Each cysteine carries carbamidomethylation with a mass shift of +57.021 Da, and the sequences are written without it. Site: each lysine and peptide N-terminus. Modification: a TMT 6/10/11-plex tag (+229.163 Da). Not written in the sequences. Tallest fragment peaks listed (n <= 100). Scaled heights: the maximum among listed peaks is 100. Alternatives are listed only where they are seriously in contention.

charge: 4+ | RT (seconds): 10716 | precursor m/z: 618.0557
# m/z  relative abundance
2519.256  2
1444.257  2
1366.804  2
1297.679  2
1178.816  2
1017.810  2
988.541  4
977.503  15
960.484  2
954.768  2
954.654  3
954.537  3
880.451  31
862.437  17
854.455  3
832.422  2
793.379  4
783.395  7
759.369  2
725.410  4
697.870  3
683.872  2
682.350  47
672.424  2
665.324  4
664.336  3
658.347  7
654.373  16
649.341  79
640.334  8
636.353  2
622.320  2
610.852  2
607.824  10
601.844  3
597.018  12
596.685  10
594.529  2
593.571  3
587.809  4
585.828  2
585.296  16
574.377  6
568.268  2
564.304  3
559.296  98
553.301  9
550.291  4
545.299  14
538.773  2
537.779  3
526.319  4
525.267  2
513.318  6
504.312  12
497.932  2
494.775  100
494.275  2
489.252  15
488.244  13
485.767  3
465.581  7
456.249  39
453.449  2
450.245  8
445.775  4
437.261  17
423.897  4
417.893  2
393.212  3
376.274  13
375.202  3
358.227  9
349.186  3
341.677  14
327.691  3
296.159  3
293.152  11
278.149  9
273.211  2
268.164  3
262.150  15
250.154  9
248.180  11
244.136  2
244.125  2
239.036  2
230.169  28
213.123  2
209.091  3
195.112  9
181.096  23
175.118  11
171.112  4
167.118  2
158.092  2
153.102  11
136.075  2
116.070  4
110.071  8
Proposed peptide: GKGGDDEPT[Phospho]PPPTPPPESR, 99%
Mods: phosphorylation on T9
Elemental formula: C98[13C]8H168N25[15N]2O38P
Matched intensity: 63%
Cleavages seen: 13 of 18
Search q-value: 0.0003
Species: Chlamydomonas reinhardtii
Precursor neutral mass: 2468.194 Da
Order not fixed by the main ion series: G1-D5, P16-E17
Annotation:
158.092 → y1-NH3
167.118 → internal-PP-CO
175.118 → y1
195.112 → internal-PP
230.169 → tag ion
244.136 → y2-H2O
262.150 → y2
278.149 → internal-PPT-H2O
293.152 → y5^2+
296.159 → internal-PPT
341.677 → y6^2+
393.212 → internal-PPPT
437.261 → b5^2+
485.767 → b6-H2O^2+
488.244 → y4
489.252 → y9^2+
494.775 → b6^2+
537.779 → y10^2+
550.291 → b7-H2O^2+
559.296 → b7^2+
568.268 → y5-NH3
585.296 → y5
607.824 → b8^2+
649.341 → b9-H3PO4^2+
664.336 → y6-H2O
665.324 → y6-NH3
682.350 → y6
697.870 → b10-H3PO4^2+
783.395 → y7
862.437 → y8-H2O
880.451 → y8
977.503 → y9
988.541 → b6
1297.679 → b9-H3PO4

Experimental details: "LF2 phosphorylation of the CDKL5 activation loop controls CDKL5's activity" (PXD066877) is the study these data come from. Species: Chlamydomonas reinhardtii. Conditions of this sample: method: TMT 6-plex, Q Exactive Plus. Enzyme used for proteolysis: trypsin. Fragmentation | HCD.